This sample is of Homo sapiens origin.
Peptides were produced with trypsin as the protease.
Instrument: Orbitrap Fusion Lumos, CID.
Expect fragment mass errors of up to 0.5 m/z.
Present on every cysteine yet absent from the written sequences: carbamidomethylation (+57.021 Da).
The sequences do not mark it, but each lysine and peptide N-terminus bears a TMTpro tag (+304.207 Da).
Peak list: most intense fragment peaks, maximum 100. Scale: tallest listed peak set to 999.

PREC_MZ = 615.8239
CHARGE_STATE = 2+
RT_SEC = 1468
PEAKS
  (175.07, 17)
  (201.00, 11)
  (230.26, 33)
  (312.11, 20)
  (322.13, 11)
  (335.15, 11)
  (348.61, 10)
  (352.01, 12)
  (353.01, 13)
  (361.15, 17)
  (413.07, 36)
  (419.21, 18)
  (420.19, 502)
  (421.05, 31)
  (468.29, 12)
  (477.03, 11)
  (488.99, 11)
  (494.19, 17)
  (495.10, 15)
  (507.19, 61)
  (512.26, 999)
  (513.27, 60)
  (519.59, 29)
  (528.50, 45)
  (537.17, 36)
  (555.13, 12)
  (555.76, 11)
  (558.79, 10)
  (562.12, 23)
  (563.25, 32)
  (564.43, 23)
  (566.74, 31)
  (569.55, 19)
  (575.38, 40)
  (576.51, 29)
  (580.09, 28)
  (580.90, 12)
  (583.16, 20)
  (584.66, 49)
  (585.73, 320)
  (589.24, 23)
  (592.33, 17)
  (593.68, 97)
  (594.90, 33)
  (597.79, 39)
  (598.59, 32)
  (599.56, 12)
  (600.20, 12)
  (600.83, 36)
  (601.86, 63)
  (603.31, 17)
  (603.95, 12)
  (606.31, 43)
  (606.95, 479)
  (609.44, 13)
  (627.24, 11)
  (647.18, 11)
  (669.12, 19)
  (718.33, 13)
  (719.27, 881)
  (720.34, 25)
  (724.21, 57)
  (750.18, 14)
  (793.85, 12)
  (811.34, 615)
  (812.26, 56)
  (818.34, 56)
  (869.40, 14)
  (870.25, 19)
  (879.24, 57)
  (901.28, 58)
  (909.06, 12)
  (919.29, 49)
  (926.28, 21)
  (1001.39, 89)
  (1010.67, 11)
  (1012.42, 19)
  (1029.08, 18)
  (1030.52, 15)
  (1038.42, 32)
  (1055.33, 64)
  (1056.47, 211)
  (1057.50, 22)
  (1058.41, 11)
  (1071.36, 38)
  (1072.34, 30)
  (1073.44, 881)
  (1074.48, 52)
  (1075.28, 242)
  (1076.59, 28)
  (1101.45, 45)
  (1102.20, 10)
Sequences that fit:
1. DSPDVTHR | 99%
Modified residues: only the fixed ones
Formula: C45[13C]7H84N14[15N]2O18
Calculated monoisotopic mass: 1229.6325 Da
Precursor mass error: +0.6 ppm
Share of listed intensity explained: 56%
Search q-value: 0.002
Precursor neutral mass: 1229.633 Da
Peak annotations: 413.07 is y3, 420.19 is b1, 421.05 is b1 isotope, 507.19 is b2, 512.26 is y4, 513.27 is y4 isotope, 606.95 is parent-H2O++, 719.27 is b4, 720.34 is b4 isotope, 724.21 is y6, 811.34 is y7, 812.26 is y7 isotope, 818.34 is b5, 919.29 is b6, 1038.42 is b7-H2O, 1056.47 is b7, 1057.50 is b7 isotope